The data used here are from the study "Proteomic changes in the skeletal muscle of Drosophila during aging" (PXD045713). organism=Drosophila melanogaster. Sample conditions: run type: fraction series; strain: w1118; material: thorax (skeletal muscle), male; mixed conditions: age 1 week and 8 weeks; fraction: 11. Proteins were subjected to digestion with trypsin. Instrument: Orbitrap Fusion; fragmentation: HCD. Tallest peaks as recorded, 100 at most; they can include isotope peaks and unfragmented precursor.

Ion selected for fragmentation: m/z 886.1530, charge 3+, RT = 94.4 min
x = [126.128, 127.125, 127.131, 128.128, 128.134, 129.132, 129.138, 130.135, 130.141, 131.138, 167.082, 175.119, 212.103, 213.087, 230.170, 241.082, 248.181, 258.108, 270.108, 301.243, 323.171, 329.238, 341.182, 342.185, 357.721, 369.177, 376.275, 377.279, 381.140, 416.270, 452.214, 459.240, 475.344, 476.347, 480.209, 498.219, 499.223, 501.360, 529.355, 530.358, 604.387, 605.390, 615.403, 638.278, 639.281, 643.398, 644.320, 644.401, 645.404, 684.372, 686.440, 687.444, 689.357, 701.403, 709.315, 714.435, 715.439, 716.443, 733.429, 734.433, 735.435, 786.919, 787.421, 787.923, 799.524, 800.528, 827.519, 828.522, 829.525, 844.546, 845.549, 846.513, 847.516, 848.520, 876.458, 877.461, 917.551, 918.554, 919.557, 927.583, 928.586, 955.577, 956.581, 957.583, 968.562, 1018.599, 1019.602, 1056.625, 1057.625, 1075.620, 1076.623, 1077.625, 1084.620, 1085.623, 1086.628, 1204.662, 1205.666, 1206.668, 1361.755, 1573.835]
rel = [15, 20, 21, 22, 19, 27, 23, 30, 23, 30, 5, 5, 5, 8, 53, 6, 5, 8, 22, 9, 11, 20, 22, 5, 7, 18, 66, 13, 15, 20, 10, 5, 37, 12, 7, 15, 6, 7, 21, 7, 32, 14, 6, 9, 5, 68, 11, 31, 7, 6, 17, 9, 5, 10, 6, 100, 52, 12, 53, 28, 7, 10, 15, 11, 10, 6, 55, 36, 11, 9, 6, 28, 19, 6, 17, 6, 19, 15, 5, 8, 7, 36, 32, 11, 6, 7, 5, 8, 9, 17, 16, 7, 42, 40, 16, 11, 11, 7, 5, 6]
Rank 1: [TMT6plex]-VSLNALQEPDGVEGTAIEEVK[TMT6plex]
P(correct): 99%
Also possible: none in contention
Mods: a TMT 6/10/11-plex tag on the N-terminus and a TMT 6/10/11-plex tag on K21; Calculated mass: 2655.4373 Da; Intensity explained: 88%; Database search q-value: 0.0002; Species: Drosophila melanogaster; Order not shown by the fragments: P9-V12
Assignments: 126.128 = reporter; 127.125 = reporter; 127.131 = reporter; 128.128 = reporter; 128.134 = reporter; 129.132 = reporter; 129.138 = reporter; 130.135 = reporter; 130.141 = reporter; 131.138 = reporter; 213.087 = int PD; 230.170 = tag ion; 258.108 = int QE; 270.108 = int PDG; 301.243 = a1; 329.238 = b1; 369.177 = int PDGV; 376.275 = y1; 377.279 = y1 13C; 416.270 = b2; 475.344 = y2; 476.347 = y2 13C; 498.219 = int PDGVE; 499.223 = int PDGVE 13C; 501.360 = a3; 529.355 = b3; 530.358 = b3 13C; 604.387 = y3; 605.390 = y3 13C; 615.403 = a4; 643.398 = b4; 644.401 = b4 13C; 645.404 = b4 13C2; 686.440 = a5; 687.444 = a5 13C; 714.435 = b5; 715.439 = b5 13C; 716.443 = b5 13C2; 733.429 = y4; 734.433 = y4 13C; 735.435 = y4 13C2; 786.919 = y13²⁺; 787.421 = y13²⁺ 13C; 787.923 = y13²⁺ 13C2; 799.524 = a6; 800.528 = a6 13C; 827.519 = b6; 828.522 = b6 13C; 829.525 = b6 13C2; 846.513 = y5; 847.516 = y5 13C; 848.520 = y5 13C2; 917.551 = y6; 918.554 = y6 13C; 919.557 = y6 13C2; 927.583 = a7; 928.586 = a7 13C; 955.577 = b7; 956.581 = b7 13C; 957.583 = b7 13C2; 1018.599 = y7; 1019.602 = y7 13C; 1056.625 = a8; 1057.625 = a8 13C; 1075.620 = y8; 1076.623 = y8 13C; 1077.625 = y8 13C2; 1084.620 = b8; 1085.623 = b8 13C; 1086.628 = b8 13C2; 1204.662 = y9; 1205.666 = y9 13C; 1206.668 = y9 13C2